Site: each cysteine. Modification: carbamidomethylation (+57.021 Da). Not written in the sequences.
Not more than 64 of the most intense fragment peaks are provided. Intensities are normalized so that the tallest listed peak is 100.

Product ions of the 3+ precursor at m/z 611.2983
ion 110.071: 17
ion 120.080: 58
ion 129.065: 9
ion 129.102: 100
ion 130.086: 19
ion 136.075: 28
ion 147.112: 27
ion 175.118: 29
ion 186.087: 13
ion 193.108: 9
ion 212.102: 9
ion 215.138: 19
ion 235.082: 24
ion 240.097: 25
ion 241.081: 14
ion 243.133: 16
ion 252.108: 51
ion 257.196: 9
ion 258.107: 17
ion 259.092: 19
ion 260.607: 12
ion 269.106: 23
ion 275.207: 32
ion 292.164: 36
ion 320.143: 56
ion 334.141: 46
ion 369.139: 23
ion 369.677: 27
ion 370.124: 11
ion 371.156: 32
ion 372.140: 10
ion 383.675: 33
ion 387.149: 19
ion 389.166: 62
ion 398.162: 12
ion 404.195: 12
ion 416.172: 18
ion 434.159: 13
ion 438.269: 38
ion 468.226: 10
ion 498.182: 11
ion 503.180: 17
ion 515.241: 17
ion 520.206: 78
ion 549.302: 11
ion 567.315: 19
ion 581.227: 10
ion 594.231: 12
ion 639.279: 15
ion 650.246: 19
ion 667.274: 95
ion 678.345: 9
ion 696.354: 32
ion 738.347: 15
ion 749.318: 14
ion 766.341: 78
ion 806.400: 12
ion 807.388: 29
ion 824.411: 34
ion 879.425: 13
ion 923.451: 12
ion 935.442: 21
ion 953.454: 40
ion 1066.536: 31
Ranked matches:
* NHHMFVLEQEEYKK: 0.99
PTMs: none
Chemical formula: C82H122N22O24S
Calculated mass: 1830.8723 Da
Share of listed intensity explained: 86%
Backbone bonds with an ion: 12 of 13
Precursor neutral mass: 1830.873 Da
Matched peaks: 110.071: Imm-H, 120.080: Imm-F, 129.102: y1-H2O+, 130.086: y1-NH3+, 136.075: Imm-Y, 147.112: y1+, 215.138: int LE-CO, 235.082: b2-NH3+, 240.097: int EQ-H2O, 241.081: int EE-H2O, 243.133: int LE, 252.108: b2+, 257.196: y2-H2O+, 258.107: int EQ, 259.092: int EE, 260.607: b4++, 269.106: int HM, 275.207: y2+, 292.164: int YK, 334.141: b5++, 369.139: int EQE-H2O, 371.156: b3-H2O+, 372.140: b3-NH3+, 383.675: b6++, 387.149: int EQE, 389.166: b3+, 404.195: y6-NH3++, 416.172: int HMF, 438.269: y3+, 468.226: y7-H2O++, 503.180: b4-NH3+, 515.241: int HMFV, 520.206: b4+, 549.302: y4-H2O+, 567.315: y4+, 639.279: a5+, 650.246: b5-NH3+, 667.274: b5+, 678.345: y5-H2O+, 696.354: y5+, 738.347: a6+, 749.318: b6-NH3+, 766.341: b6+, 806.400: y6-H2O+, 807.388: y6-NH3+, 824.411: y6+, 879.425: b7+, 935.442: y7-H2O+, 953.454: y7+, 1066.536: y8+

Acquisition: organism=Homo sapiens. Sample conditions: clinical group: histologically normal; time: adult; material: heart; extract: SDS-PAGE gel protein fractionation; method: gel fractionation, LTQ Orbitrap Elite; fraction: 05. Note that fragmentation was by HCD.